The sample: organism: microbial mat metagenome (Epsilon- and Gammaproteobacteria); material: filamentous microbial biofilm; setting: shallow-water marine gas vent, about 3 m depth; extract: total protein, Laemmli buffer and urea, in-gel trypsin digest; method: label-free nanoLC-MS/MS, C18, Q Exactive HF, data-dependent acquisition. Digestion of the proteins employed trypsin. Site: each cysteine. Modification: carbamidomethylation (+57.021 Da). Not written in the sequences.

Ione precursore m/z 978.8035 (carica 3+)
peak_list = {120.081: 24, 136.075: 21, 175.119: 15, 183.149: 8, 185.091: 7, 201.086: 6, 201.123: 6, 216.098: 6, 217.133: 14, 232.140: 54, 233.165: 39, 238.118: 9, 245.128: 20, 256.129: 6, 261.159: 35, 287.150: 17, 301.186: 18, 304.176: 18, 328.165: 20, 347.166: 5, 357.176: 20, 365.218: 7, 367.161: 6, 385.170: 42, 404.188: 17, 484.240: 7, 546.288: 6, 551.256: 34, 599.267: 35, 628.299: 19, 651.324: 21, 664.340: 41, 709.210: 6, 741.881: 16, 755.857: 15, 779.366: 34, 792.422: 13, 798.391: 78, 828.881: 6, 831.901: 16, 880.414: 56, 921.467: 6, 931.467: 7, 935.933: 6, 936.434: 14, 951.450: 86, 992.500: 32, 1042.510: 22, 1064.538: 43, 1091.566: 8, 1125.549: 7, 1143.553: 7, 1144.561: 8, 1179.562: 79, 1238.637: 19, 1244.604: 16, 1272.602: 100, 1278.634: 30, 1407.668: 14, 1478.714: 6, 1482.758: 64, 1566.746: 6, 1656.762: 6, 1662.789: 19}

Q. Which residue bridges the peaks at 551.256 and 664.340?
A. It works out to 113.084, which fits leucine or isoleucine (L/I) (residue mass 113.084).

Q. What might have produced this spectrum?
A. FRPSYFPFTEPSAEVDIATN(deam)LFGDGR (confidence 0.99)

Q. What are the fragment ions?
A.
  120.081 imm. F
  136.075 imm. Y
  175.119 y1
  185.091 PS internal
  201.086 AE internal
  217.133 FP-CO internal
  232.140 y2
  233.165 LF-CO internal
  238.118 PSA-H2O internal
  245.128 FP internal
  256.129 PSA internal
  261.159 LF internal
  287.150 b2-NH3
  304.176 b2
  347.166 y3
  385.170 EPSA internal
  404.188 y4
  484.240 PSAEV internal
  551.256 y5
  599.267 PSAEVD internal
  651.324 b5
  664.340 y6
  755.857 b13-NH3^2+
  779.366 y7
  798.391 b6
  828.881 b14^2+
  831.901 y16^2+
  880.414 y8
  935.933 b16^2+
  936.434 b16^2+ iso1
  951.450 y9
  1042.510 b8
  1064.538 y10
  1125.549 b9-H2O
  1143.553 b9
  1144.561 b9 iso1
  1179.562 y11
  1244.604 a10
  1272.602 b10
  1278.634 y12
  1407.668 y13
  1478.714 y14
  1656.762 b14
  1662.789 y16